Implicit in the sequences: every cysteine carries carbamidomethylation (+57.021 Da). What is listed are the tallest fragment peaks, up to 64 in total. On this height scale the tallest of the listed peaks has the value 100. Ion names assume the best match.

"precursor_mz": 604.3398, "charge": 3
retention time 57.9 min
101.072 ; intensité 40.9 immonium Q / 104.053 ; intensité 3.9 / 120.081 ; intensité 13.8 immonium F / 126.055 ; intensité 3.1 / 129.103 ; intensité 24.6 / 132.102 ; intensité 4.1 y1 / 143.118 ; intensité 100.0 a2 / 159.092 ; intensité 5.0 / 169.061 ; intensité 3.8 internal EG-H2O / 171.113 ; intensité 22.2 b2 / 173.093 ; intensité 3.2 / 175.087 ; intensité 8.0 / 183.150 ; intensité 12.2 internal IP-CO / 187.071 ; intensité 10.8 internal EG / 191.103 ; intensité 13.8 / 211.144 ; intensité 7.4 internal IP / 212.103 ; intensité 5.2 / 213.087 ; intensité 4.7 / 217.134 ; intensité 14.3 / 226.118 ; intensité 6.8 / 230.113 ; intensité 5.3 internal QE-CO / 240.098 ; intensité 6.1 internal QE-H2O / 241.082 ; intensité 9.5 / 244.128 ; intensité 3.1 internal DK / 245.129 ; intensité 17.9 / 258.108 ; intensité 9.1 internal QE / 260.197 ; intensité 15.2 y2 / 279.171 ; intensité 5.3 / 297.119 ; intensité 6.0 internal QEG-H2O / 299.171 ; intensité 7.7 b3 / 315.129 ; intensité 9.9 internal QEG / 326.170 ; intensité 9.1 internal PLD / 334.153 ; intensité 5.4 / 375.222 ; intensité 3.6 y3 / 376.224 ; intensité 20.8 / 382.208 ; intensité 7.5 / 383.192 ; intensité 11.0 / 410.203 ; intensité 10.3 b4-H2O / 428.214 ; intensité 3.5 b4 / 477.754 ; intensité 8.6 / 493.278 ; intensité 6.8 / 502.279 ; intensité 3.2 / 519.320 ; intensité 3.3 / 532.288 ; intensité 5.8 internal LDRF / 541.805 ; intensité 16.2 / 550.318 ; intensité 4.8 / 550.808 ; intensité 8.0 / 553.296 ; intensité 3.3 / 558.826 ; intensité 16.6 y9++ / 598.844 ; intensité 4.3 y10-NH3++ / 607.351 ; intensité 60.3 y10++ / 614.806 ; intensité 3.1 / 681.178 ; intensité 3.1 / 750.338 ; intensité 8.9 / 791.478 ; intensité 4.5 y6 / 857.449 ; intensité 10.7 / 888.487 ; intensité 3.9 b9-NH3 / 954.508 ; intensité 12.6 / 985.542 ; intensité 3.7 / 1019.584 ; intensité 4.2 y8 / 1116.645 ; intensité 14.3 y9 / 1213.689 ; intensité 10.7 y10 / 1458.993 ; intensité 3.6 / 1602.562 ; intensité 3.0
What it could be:
1) GLQEGIPPLDRFLDKL (0.99)
Theoretical neutral mass: 1809.9989 Da; Mass error: -0.7 ppm

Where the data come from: The material is from Macrostomum lignano. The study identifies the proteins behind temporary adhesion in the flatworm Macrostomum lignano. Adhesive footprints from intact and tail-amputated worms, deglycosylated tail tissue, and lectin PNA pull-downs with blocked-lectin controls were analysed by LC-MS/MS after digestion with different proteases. Protease used: trypsin. The instrument in this experiment was Q Exactive; ions were fragmented by HCD.